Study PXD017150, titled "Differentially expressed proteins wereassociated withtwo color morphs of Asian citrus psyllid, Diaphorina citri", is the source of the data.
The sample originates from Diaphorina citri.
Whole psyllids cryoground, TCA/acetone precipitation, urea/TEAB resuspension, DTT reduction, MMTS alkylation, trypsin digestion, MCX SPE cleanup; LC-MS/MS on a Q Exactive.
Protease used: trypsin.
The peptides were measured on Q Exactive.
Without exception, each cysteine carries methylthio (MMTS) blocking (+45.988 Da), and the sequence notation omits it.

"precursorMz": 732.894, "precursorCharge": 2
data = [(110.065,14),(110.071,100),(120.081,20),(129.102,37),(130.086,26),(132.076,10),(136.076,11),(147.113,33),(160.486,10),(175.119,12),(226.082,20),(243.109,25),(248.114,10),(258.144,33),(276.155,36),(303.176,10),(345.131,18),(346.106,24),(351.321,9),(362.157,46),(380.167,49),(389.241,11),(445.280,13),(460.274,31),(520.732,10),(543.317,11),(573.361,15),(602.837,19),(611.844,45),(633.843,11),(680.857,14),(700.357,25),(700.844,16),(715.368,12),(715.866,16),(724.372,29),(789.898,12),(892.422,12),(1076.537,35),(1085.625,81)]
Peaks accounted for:
mz,ion
110.071,immonium H
129.102,y1-H2O
130.086,y1-NH3
147.113,y1
226.082,b2-NH3
243.109,b2
258.144,y2-H2O
276.155,y2
362.157,b3-H2O
380.167,b3
389.241,y3
460.274,y4
543.317,y10^2
573.361,y5
602.837,y11-H2O^2
611.844,y11^2
724.372,parent-NH3^2
892.422,b8
1076.537,b10
1085.625,y10
Leading candidate: NQHPNTSLLAIEK [almost certain]
Mods: none
Elemental formula: C63H105N19O21
Theoretical neutral mass: 1463.7732 Da
Share of listed intensity explained: 72%
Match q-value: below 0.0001
Observed mass: 1463.773 Da
Residues whose order the peaks leave open: N1-Q2, P4-L8